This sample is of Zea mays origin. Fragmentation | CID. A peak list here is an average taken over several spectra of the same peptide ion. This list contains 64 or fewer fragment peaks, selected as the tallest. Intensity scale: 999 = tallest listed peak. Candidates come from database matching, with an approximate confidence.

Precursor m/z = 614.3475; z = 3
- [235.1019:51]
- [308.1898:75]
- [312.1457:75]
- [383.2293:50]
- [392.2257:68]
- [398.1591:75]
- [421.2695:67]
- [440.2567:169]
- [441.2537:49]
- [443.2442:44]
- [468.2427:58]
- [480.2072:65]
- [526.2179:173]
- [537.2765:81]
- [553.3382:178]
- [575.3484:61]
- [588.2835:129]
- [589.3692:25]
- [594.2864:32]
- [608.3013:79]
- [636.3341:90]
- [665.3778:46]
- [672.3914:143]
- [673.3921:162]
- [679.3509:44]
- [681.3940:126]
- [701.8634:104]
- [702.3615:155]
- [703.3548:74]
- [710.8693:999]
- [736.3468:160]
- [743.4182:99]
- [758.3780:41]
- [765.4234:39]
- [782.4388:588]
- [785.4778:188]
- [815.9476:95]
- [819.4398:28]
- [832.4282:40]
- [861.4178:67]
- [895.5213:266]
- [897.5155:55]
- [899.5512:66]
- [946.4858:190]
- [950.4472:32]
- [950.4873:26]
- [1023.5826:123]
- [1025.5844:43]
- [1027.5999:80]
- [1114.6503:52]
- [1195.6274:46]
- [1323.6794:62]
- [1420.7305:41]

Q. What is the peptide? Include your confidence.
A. PIPIPGAGN(deam)QITQLGHVK, good / PIPIPGAGNQ(deam)ITQLGHVK, speculative
The fragments leave the site open.

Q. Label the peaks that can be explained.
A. 383.2293 = y3; 440.2567 = y4; 553.3382 = y5; 681.3940 = y6; 782.4388 = y7; 895.5213 = y8; 1023.5826 = y9; 1195.6274 = y11; 1323.6794 = y13; 1420.7305 = y14; 710.8693 = y14++; 815.9476 = y16++; 308.1898 = b3; 421.2695 = b4; 575.3484 = b6; 946.4858 = b10; 765.4234 = y7-NH3; 701.8634 = y14-H2O++; 702.3615 = y14-NH3++; 398.1591 = internal PGAGN(deam); 526.2179 = internal PGAGN(deam)Q; 441.2537 = y4 13C

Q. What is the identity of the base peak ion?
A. The ion y14++ accounts for m/z 710.8693: the last 14 residues (PGAGNQITQLGHVK), charge 2+.

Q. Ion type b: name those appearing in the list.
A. b3, b4, b6 and b10.

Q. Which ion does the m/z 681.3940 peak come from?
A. For m/z 681.3940, the assignment is y6: the last 6 residues (QLGHVK), charge 1+.

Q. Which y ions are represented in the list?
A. y3, y4, y5, y6, y7, y8, y9, y11, y13, y14 and y16.